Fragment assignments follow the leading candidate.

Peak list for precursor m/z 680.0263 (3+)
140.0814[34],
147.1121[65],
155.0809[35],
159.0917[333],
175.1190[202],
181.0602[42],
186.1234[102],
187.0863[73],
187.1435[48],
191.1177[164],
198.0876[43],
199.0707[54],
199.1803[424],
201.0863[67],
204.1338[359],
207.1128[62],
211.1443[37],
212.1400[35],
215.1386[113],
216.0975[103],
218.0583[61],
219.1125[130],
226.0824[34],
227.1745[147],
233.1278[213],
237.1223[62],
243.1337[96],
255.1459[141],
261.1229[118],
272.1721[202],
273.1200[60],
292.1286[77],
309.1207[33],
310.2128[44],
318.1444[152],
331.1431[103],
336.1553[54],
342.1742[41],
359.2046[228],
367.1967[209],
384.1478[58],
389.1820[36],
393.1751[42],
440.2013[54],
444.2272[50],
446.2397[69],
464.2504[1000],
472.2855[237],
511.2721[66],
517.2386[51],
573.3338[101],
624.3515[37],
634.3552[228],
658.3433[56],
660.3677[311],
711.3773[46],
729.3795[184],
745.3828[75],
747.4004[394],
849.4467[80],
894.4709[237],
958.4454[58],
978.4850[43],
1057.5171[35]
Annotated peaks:
| m/z | ion |
|---|---|
| 147.1121 | y1 +K |
| 204.1338 | y2 +G |
| 367.1967 | y3 +Y |
| 464.2504 | y4 +P |
| 634.3552 | y6 +GL |
| 849.4467 | y8 +SQ |
| 978.4850 | y9 +E |
| 227.1745 | b2 +LL |
| 186.1234 | y2-H2O |
| 446.2397 | y4-H2O |
| 745.3828 | y7-NH3 |
| 310.2128 | b3-H2O |
| 199.1803 | a2 |
| 273.1200 | int SQG |
| 318.1444 | int PYG |
| 393.1751 | int TYQ |
| 159.0917 | immonium W |
Potential peptides: {"LLTYQAAWLESQGLPYGK": "fairly high"}
Modifications: none | Chemical formula: C96H144N22O27 | Calculated monoisotopic mass: 2037.0571 Da | Bond coverage: 8 of 17 | Source protein: Acyl-CoA dehydrogenase (BG04_2176, A0A0B6ALU9) | Protein's organism: Priestia megaterium | Order not shown by the fragments: T3-L9, S11-Q12, G13-L14

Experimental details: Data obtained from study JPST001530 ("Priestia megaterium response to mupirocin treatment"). This one is from Priestia megaterium NBRC 15308 = ATCC 14581. Sample conditions: strain: NBRC 15308 (ATCC 14581). Protease used: trypsin. Measurements were performed with Q Exactive as the instrument.